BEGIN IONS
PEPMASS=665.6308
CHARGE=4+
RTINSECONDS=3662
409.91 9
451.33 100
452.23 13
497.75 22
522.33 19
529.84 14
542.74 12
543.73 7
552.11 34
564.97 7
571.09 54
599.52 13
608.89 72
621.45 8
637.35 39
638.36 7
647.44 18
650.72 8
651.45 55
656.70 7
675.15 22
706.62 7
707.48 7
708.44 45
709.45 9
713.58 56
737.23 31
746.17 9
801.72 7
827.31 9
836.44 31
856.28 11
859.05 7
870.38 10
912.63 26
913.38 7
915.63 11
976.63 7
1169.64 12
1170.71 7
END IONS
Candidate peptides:
  [+304.2071]-THWTLDK[+304.2071]YGIQADAK[+304.2071] (prob. 99%)
Modified residues: a TMTpro tag on the N-terminus, a TMTpro tag on K7 and a TMTpro tag on K15
Elemental formula: C103[13C]21H194N24[15N]6O33
Error: -0.4 ppm
Bond coverage: 12 of 14
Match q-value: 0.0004
Organism: Homo sapiens
Measured neutral mass: 2658.494 Da
Residues the ladder does not order: T1-H2, W3-T4
Matched peaks: 451.33 y1; 452.23 y1 M+1; 497.75 b7+++; 522.33 y2; 529.84 b6++; 552.11 b8+++; 571.09 b9+++; 608.89 b10+++; 637.35 y3; 638.36 y3 M+1; 651.45 b11+++; 675.15 b12+++; 706.62 y13+++; 708.44 y4; 709.45 y4 M+1; 713.58 b13+++; 737.23 b14+++ or b7-H2O++; 746.17 b7++; 801.72 y9++; 827.31 b8++; 836.44 y5; 856.28 b9++; 859.05 y10++; 912.63 b10++; 915.63 y11++; 976.63 b11++; 1169.64 y8; 1170.71 y8 M+1

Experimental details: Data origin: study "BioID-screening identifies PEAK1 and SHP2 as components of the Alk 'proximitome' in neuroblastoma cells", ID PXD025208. Species sampled: Homo sapiens. Sample details: strain: neuroblastoma cell line expressing inducible ALK-BirA*; material: cells; extract: streptavidin pull-down of biotinylated proteins. Peptides were generated by digestion with trypsin. MS/MS on Orbitrap Fusion Lumos, fragmentation by CID. The fragment scans are low resolution (about ±0.5 m/z).